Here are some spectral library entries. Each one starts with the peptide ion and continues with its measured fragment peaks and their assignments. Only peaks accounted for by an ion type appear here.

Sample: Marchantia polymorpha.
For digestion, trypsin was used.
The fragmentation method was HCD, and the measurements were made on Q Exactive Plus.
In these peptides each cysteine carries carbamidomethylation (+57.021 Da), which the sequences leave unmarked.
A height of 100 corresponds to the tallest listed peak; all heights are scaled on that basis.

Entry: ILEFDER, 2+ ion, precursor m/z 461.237
102.055 3 immonium E
112.087 1 immonium R-NH3
120.081 17 immonium F
158.092 2 y1-NH3+
175.119 22 y1+
199.180 100 a2+
215.139 6 int. LE-CO
227.175 35 b2+
235.107 4 int. FD-CO
243.133 8 int. LE
263.102 2 int. FD
286.149 1 y2-H2O+
287.134 2 y2-NH3+
304.161 67 y2+
356.218 1 b3+
374.133 2 int. EFD-H2O
392.143 2 int. EFD
402.162 3 y3-NH3+
419.187 6 y3+
549.228 2 y4-NH3+
566.255 28 y4+
677.286 12 y5-H2O+
695.297 100 y5+
808.380 51 y6+
Confidence: firm, 99%

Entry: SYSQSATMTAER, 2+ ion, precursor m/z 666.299
101.071 8 immonium Q
102.055 3 immonium E
136.075 15 immonium Y
158.093 2 y1-NH3+
159.076 3 int. SA
175.119 28 y1+
198.088 5 int. SQ-H2O
216.098 28 int. SQ
223.107 100 a2+
251.102 33 b2+
285.119 5 int. SQS-H2O
303.132 7 int. SQS
304.161 3 y2+
320.125 4 b3-H2O+
338.137 7 b3+
375.200 6 y3+
448.183 2 b4-H2O+
476.246 16 y4+
488.729 12 y9-H2O++
532.246 7 y10-H2O++
553.228 3 b5+
607.284 15 y5+
613.774 2 y11-H2O++
657.291 4 p-H2O++
708.333 38 y6+
761.365 3 y7-H2O+
779.371 43 y7+
848.391 8 y8-H2O+
866.402 75 y8+
977.431 6 y9-NH3+
994.463 19 y9+
1063.489 3 y10-H2O+
1081.490 45 y10+
Confidence: firm, 99%

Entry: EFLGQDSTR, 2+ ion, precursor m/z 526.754
101.071 4 immonium Q
102.055 5 a1+
112.087 2 immonium R-NH3
120.081 18 immonium F
143.118 6 int. LG-CO
158.092 2 y1-NH3+
171.112 9 int. LG
175.119 12 y1+
186.088 4 int. GQ
244.092 1 int. QD
249.123 52 a2+
259.108 10 b2-H2O+
276.167 4 y2+
277.118 23 b2+
294.638 4 y5-H2O++
299.171 3 int. LGQ
301.113 2 int. GQD
323.642 3 y6-NH3++
346.171 2 y3-NH3+
363.198 18 y3+
372.191 9 b3-H2O+
380.184 2 y7-NH3++
388.699 7 y7++
414.195 2 int. LGQD
446.237 2 int. FLGQ
478.225 28 y4+
589.253 5 y5-NH3+
606.283 15 y5+
645.293 2 y6-H2O+
646.278 13 y6-NH3+
663.304 100 y6+
759.359 3 y7-NH3+
776.387 53 y7+
Confidence: firm, 99%

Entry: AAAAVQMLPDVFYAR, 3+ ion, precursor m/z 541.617
101.071 5 immonium Q
104.053 19 immonium M
115.087 14 a2+
120.081 9 immonium F
136.076 2 immonium Y
143.081 17 b2+
143.118 1 int. AV-CO
171.113 1 int. AV
175.119 9 y1+
185.092 6 int. PD-CO
213.087 17 int. PD
214.118 11 b3+
228.134 8 int. VQ
229.130 2 y2-NH3+
232.112 1 int. QM-CO
242.149 3 int. AAV
246.156 5 y2+
257.162 2 a4+
260.106 4 int. QM
285.155 14 b4+
299.172 6 int. AVQ
312.155 7 int. PDV
313.188 4 int. AAAV
356.228 4 a5+
359.174 3 int. VQM
370.210 3 int. AAVQ
373.189 3 int. QML
384.224 15 b5+
392.192 2 y3-NH3+
409.219 13 y3+
430.211 3 int. AVQM
434.221 26 y7++
459.224 3 int. PDVF
470.247 1 int. QMLP
484.290 2 a6+
495.258 2 b6-NH3+
512.282 18 b6+
539.263 1 y4-NH3+
556.288 24 y4+
611.308 2 y10-H2O++
615.332 1 a7+
622.288 1 int. PDVFY
626.301 1 b7-NH3+
643.323 14 b7+
655.356 34 y5+
756.408 2 b8+
770.383 19 y6+
849.422 2 y7-H2O+
867.435 100 y7+
980.521 5 y8+
1111.555 6 y9+
1239.610 1 y10+
Confidence: firm, 99%

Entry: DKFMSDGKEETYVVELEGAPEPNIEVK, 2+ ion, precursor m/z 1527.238
129.102 3 y1-H2O+
147.111 2 y1+
212.102 7 int. PN
226.119 2 b2-H2O+
227.102 4 b2-NH3+
244.128 4 b2+
246.180 5 y2+
325.186 7 int. PNI
357.212 6 y3-H2O+
373.184 3 b3-H2O+
375.222 9 y3+
391.196 7 b3+
438.197 4 int. PEPN
454.227 12 int. EPNI
481.172 3 int. FMSD
488.306 9 y4+
522.235 7 b4+
551.280 7 int. PEPNI
553.296 10 int. PNIEV
602.349 2 y5+
609.268 4 b5+
680.324 10 int. PEPNIE
681.393 2 y6-H2O+
682.381 4 y6-NH3+
699.401 87 y6+
706.284 4 b6-H2O+
724.295 37 b6+
781.318 3 b7+
828.441 4 y7+
907.477 5 y8-H2O+
909.409 19 b8+
925.496 100 y8+
996.533 14 y9+
1020.441 5 b9-H2O+
1038.451 9 b9+
1053.554 44 y10+
1164.582 4 y11-H2O+
1165.587 6 y21++
1167.494 14 b10+
1182.597 23 y11+
1250.527 3 b11-H2O+
1266.628 4 y23++
1268.541 9 b11+
1283.595 2 b23++
1295.682 20 y12+
1332.145 4 y24++
1340.136 3 b24++
1404.644 9 b25++
1405.670 11 y25++
1413.584 3 b12-H2O+
1424.722 25 y13+
1431.608 12 b12+
1454.185 8 b26++
1461.200 2 y26-NH3++
1469.715 12 y26++
1502.675 2 a13+
1512.656 3 b13-H2O+
1518.227 27 p-H2O++
1523.791 20 y14+
1530.670 19 b13+
1622.864 13 y15+
1629.742 18 b14+
1758.782 10 b15+
1785.913 8 y16+
1871.869 9 b16+
1886.953 7 y17+
2000.916 9 b17+
2016.004 3 y18+
2057.935 3 b18+
2128.980 16 b19+
2330.154 4 y21+
2355.052 4 b21+
Confidence: firm, 99%